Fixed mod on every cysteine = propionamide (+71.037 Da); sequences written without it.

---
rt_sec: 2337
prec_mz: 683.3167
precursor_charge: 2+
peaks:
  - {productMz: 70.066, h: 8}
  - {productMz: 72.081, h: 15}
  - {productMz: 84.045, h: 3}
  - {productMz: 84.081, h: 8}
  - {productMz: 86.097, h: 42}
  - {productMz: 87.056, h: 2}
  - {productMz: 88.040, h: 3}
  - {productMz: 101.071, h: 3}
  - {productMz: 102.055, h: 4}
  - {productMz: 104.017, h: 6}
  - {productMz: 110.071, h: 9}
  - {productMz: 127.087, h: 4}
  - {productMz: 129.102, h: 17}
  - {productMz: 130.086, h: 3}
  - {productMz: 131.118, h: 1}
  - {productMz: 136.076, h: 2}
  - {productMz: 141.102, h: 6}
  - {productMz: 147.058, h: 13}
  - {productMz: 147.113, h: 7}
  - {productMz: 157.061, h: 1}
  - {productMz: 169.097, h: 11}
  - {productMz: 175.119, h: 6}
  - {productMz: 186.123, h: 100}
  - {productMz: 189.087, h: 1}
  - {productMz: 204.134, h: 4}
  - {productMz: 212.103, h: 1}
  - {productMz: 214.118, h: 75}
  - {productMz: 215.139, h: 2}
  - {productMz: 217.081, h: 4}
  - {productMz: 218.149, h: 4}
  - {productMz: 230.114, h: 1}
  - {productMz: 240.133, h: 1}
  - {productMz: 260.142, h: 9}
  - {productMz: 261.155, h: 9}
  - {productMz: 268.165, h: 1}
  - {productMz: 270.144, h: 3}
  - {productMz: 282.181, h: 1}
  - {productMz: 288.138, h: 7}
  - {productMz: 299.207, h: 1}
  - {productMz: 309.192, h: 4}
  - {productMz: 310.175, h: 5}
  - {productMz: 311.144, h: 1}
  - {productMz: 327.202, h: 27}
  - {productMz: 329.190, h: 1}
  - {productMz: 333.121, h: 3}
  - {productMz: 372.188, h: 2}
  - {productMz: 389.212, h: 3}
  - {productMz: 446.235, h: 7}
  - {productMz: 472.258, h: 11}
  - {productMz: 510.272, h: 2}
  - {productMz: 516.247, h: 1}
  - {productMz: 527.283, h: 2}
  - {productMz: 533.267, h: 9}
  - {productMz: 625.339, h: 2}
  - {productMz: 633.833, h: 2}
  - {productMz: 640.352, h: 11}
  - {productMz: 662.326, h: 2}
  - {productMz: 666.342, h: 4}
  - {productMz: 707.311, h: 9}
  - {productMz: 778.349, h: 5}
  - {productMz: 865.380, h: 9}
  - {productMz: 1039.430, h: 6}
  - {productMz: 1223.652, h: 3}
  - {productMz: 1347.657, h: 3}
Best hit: NVLCSACSGQGGK, 0.99
Mods: only the fixed ones
Elemental formula: C53H92N18O20S2
Precursor mass error: +0.9 ppm
Bonds covered: 11 of 12
Source protein: DnaJ homolog subfamily A member 2 (DNAJA2, O60884)
Location: 140-152
Species: Homo sapiens
Neutral mass: 1364.619 Da
Ions assigned: immonium V 72.081 | immonium Q-17 84.045 | immonium K-17 84.081 | immonium L/I 86.097 | a1 87.056 | immonium Q 101.071 | y1-18 129.102 | y1-17 130.086 | y1 147.113 | a2 186.123 | y2 204.134 | b2 214.118 | LC-28 internal 260.142 | y3 261.155 | LC internal 288.138 | a3 299.207 | b3-18 309.192 | b3-17 310.175 | b3 327.202 | CSA internal 333.121 | y4-17 372.188 | y4 389.212 | y5 446.235 | y6 533.267 | y7 707.311 | y8 778.349 | y9 865.380 | y10 1039.430

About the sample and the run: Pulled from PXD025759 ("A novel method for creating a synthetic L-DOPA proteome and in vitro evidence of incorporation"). The sample originates from Homo sapiens. The protease used was trypsin. Spectra from Q Exactive.